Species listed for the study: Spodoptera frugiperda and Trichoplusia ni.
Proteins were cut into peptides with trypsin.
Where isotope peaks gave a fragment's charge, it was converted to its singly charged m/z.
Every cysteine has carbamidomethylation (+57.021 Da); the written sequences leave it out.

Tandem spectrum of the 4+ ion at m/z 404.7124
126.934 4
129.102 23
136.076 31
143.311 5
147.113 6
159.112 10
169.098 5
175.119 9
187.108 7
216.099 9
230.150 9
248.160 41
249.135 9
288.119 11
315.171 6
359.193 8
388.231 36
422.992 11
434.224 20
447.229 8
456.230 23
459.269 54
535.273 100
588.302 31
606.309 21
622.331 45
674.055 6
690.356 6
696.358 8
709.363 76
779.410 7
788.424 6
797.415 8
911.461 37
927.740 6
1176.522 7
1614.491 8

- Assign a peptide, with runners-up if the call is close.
  KHTLSETNVATGETK
Match confidence: 0.99
Other contenders: n/a

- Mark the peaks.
  129.102  y1-H2O
147.113  y1
216.099  TN internal
230.150  y2-H2O
248.160  y2
249.135  b2-NH3
288.119  TGE internal
359.193  y3-H2O
434.224  y4
447.229  b8-H2O++
456.230  b8++
535.273  y5
588.302  y6-H2O
606.309  y6
696.358  b6
779.410  b7-H2O
797.415  b7
911.461  b8

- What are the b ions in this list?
  b6, b7 and b8.